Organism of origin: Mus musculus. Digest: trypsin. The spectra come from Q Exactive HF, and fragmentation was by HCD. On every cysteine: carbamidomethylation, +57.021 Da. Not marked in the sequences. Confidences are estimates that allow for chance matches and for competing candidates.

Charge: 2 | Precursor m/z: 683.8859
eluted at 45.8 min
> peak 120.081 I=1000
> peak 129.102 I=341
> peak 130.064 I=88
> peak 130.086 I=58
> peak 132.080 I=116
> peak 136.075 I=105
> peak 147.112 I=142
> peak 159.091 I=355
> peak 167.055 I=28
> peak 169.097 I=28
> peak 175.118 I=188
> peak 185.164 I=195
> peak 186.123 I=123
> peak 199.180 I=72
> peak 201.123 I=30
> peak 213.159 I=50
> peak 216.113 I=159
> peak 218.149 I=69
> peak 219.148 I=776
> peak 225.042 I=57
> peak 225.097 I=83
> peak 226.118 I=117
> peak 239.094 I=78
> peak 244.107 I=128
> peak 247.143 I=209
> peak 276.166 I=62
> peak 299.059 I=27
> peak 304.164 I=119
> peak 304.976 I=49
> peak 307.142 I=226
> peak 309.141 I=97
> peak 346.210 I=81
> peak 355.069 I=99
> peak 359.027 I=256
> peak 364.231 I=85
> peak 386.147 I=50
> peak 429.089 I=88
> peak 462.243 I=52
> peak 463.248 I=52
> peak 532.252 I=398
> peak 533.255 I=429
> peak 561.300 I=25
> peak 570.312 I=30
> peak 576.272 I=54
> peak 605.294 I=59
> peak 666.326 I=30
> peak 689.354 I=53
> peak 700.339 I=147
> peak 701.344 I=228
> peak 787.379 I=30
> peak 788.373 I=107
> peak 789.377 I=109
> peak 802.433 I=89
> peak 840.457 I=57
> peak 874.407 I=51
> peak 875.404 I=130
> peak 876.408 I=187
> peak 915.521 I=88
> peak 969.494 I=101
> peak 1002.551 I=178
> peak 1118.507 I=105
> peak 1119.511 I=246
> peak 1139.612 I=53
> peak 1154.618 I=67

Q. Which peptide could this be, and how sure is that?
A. LVGKETFFVGAAK (confidence 0.99)

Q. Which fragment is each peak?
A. {"y1": 147.112, "y2": 218.149, "y4": 346.210, "y8": 840.457, "y9": 969.494, "y11": 1154.618, "b2": 213.159, "y1-H2O": 129.102, "y1-NH3": 130.086, "y2-NH3": 201.123, "a2": 185.164, "FVG internal": 304.164, "Imm-F": 120.081}

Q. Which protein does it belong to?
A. Fas apoptotic inhibitory molecule 1 (Faim, Q9WUD8), residues 48 to 60.